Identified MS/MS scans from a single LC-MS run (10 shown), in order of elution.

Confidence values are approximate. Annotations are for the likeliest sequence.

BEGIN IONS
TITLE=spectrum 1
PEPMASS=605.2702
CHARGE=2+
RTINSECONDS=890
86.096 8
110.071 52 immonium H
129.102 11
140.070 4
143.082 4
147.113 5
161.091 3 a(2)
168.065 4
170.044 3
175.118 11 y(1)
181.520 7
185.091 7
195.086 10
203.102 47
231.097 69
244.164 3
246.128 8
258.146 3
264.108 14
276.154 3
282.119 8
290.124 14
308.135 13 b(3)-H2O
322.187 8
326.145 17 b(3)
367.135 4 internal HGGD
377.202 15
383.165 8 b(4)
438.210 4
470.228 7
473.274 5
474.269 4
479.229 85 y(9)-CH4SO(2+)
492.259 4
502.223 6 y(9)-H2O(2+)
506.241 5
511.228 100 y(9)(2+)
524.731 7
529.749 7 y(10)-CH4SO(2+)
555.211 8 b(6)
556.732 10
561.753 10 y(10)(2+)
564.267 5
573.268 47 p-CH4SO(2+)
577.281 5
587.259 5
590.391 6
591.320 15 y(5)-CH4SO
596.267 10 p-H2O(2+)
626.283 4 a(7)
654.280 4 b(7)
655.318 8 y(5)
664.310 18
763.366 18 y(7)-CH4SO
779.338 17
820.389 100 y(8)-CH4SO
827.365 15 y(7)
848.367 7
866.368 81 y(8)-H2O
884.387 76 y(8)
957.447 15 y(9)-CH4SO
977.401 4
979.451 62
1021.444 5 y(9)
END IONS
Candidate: STHGGDVM[Oxidation]FSR
ID confidence: secure
Calculated monoisotopic mass: 1208.5244 Da | Precursor error: +1.2 ppm | Species: Toxoplasma gondii

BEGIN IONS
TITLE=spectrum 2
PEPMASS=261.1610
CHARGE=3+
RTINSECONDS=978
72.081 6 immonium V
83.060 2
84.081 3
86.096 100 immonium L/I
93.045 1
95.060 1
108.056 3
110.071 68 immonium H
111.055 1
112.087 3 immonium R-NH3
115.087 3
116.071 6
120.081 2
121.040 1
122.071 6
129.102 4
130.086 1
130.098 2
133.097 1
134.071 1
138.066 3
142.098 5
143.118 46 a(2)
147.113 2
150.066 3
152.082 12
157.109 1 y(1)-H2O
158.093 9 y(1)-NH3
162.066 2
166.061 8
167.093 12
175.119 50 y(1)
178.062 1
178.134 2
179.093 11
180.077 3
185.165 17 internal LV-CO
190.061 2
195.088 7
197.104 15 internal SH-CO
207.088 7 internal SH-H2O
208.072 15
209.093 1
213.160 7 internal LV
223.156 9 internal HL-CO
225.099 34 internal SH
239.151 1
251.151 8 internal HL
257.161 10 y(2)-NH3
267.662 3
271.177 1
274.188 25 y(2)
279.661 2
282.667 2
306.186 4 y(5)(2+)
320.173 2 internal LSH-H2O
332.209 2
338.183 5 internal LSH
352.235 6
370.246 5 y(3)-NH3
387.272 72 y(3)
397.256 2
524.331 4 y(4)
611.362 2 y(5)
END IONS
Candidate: GLSHLVR
ID confidence: secure
Calculated monoisotopic mass: 780.4606 Da | Precursor error: +0.7 ppm | Species: Toxoplasma gondii

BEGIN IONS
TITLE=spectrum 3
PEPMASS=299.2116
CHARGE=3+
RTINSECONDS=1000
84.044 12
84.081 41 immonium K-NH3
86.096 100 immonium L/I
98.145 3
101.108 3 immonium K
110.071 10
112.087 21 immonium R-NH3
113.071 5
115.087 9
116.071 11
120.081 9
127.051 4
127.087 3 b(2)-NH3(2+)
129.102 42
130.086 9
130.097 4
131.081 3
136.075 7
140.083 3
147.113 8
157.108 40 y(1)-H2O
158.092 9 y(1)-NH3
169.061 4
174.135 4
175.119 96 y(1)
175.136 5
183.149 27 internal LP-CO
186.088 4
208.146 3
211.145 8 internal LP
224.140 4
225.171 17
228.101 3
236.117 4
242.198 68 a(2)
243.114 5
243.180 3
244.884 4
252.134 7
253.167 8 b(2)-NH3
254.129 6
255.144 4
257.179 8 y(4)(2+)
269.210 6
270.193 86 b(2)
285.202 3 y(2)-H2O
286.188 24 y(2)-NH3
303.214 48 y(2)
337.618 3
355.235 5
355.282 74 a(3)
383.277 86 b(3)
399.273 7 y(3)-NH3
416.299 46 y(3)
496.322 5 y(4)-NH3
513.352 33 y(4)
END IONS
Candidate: RLLPIKR
ID confidence: probable
Calculated monoisotopic mass: 894.6127 Da | Precursor error: +0.3 ppm | Species: Toxoplasma gondii

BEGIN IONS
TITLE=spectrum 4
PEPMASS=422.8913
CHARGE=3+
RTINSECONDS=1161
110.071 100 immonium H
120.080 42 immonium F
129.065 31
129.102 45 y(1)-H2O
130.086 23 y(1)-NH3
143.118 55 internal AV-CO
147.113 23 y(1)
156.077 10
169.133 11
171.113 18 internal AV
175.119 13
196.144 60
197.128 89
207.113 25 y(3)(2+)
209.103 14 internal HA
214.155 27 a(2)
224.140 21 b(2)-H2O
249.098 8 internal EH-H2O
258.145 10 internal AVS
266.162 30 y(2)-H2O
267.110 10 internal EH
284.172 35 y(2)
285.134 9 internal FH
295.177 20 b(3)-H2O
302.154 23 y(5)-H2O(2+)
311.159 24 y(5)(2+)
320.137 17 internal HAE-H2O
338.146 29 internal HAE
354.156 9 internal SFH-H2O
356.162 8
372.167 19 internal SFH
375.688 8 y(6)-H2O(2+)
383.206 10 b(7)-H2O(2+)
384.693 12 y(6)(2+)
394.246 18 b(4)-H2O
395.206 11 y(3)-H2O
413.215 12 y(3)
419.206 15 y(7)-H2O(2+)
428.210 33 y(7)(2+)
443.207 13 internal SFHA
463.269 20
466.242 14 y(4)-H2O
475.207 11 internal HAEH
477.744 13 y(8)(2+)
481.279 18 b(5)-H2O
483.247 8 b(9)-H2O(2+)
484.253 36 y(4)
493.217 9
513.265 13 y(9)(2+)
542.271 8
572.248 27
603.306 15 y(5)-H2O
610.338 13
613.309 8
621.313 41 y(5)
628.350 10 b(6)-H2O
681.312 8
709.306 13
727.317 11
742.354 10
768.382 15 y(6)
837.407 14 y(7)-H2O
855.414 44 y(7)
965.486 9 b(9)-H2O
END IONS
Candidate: QIAVSFHAEHK
ID confidence: secure
Calculated monoisotopic mass: 1265.6517 Da | Precursor error: +0.3 ppm | Species: Toxoplasma gondii

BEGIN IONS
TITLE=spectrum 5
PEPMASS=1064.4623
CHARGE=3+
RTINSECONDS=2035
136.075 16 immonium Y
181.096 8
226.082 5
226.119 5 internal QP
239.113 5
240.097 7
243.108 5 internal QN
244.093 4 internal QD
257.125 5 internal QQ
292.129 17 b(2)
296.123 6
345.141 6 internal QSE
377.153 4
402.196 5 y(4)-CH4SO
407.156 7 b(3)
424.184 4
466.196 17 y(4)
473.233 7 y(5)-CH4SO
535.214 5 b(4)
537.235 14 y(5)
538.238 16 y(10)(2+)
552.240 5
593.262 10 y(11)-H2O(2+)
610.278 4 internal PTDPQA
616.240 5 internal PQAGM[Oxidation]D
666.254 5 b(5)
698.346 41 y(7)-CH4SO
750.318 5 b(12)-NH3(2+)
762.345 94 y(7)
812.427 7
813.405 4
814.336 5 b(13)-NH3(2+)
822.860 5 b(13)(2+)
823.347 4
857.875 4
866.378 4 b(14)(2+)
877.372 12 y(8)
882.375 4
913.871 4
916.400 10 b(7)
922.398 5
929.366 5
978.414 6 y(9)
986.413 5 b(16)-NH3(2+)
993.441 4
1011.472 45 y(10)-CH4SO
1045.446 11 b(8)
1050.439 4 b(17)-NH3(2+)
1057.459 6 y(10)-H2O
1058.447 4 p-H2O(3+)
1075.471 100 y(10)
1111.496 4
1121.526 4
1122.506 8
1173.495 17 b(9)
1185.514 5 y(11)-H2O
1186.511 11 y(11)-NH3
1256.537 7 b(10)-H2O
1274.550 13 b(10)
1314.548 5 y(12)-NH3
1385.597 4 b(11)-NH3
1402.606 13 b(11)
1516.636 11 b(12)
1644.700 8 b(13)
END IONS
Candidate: YQDQMIHEQTQNQSEQQPTDPQAGM[Oxidation]DK
ID confidence: secure
Calculated monoisotopic mass: 3190.3568 Da | Precursor error: +2.6 ppm | Species: Toxoplasma gondii

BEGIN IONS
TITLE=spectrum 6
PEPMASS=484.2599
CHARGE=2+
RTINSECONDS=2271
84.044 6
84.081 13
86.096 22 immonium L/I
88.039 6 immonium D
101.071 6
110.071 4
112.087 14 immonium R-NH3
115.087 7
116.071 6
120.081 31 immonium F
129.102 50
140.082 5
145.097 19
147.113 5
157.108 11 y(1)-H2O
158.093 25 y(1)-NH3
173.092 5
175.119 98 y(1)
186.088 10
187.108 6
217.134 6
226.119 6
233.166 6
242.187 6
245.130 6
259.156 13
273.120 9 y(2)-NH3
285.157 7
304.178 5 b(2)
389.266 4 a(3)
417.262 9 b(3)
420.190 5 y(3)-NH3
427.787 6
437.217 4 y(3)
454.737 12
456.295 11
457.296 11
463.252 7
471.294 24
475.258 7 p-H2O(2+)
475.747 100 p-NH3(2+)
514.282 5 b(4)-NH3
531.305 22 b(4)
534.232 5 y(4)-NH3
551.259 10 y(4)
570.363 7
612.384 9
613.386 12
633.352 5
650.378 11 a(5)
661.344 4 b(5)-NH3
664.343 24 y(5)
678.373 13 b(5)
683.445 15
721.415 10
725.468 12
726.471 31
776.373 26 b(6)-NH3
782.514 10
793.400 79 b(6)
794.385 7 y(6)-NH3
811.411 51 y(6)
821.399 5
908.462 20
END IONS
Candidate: RFLNFDR
ID confidence: secure
Calculated monoisotopic mass: 966.5035 Da | Precursor error: +1.8 ppm

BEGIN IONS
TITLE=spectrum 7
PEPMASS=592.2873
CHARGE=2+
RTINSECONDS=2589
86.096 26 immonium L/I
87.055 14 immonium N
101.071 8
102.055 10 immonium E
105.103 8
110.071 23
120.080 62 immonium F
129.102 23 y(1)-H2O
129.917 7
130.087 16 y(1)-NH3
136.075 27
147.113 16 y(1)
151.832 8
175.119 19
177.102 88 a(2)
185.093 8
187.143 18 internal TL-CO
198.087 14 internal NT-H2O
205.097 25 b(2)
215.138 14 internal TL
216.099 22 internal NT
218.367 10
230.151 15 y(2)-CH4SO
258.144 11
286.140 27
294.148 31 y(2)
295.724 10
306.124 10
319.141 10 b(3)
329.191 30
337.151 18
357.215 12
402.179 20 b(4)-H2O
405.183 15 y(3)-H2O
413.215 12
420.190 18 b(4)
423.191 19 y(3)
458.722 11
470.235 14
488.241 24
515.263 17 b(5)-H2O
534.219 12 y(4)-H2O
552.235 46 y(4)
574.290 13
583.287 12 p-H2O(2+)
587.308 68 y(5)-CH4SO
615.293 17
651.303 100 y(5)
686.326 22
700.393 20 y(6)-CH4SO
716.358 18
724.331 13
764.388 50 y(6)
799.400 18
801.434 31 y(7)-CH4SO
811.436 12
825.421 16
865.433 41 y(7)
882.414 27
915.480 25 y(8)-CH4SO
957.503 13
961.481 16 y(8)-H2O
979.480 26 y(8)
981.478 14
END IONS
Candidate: GFNTLVEEM[Oxidation]K
ID confidence: secure
Calculated monoisotopic mass: 1182.5591 Da | Precursor error: +0.8 ppm | Species: Toxoplasma gondii

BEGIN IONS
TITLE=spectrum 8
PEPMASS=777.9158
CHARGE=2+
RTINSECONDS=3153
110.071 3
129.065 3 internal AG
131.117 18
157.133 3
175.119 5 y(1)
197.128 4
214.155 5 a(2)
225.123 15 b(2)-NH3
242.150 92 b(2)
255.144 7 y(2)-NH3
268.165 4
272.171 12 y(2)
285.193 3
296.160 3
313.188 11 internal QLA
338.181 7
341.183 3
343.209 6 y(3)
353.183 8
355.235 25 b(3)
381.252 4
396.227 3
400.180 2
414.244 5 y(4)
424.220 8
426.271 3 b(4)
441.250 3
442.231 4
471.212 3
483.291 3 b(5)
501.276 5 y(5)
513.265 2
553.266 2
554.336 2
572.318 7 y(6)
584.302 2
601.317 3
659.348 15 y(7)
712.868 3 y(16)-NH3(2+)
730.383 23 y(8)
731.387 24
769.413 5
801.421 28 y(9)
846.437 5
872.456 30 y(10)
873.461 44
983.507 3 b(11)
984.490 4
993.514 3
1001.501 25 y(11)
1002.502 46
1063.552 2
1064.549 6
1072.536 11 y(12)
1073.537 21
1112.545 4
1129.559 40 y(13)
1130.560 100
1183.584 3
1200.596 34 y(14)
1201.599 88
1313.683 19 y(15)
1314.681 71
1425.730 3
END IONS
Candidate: LQLAGAEAAASASAAPR
ID confidence: secure
Calculated monoisotopic mass: 1553.8162 Da | Precursor error: +0.6 ppm | Species: Toxoplasma gondii

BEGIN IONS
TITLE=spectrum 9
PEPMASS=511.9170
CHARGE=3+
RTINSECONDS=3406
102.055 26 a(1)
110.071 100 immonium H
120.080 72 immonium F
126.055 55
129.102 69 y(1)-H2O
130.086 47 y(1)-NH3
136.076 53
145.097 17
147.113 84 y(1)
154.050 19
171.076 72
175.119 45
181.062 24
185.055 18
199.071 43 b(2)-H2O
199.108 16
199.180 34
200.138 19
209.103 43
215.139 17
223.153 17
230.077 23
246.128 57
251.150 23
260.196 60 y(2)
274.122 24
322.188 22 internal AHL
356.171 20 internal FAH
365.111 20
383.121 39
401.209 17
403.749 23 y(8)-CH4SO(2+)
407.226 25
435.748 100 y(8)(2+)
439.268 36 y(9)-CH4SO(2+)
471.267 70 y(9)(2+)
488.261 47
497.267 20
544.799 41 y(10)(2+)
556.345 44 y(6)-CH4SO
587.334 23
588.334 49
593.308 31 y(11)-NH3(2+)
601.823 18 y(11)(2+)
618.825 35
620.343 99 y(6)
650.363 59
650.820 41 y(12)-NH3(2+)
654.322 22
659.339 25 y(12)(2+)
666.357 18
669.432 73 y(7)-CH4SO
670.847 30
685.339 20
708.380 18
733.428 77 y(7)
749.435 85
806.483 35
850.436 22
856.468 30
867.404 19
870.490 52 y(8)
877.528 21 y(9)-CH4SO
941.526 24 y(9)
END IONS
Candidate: ESDNFAHLGM[Oxidation]GVLK
ID confidence: secure
Calculated monoisotopic mass: 1532.7293 Da | Precursor error: -0.1 ppm | Species: Toxoplasma gondii

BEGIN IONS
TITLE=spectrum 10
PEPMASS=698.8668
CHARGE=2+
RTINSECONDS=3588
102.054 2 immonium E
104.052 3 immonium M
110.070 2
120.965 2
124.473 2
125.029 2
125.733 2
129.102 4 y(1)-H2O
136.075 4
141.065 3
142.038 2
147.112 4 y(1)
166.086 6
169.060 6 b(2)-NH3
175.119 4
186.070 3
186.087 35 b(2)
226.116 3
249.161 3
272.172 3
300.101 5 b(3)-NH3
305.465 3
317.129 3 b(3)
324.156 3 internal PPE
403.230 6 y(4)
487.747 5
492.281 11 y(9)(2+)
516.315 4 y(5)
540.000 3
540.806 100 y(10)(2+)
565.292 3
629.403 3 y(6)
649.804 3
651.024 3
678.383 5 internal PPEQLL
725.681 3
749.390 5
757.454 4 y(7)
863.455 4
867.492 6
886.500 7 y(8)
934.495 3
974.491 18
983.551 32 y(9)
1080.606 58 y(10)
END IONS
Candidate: ANMPPEQLLANAK
ID confidence: secure
Calculated monoisotopic mass: 1395.7180 Da | Precursor error: +0.7 ppm | Species: Toxoplasma gondii

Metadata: Taxonomy: Toxoplasma gondii ME49. Bead-bound proteins boiled in reducing buffer, partly separated on 12% Bis-Tris gel, Coomassie-stained, excised, reduced, alkylated, trypsin-digested in gel; 2 h C18 nanoLC on Orbitrap Eclipse, data-dependent HCD MS2. Experimental condition: strain: ME49; extract: in-gel tryptic digest. Protease for the digest: trypsin. What were the spectra measured on? Orbitrap Eclipse.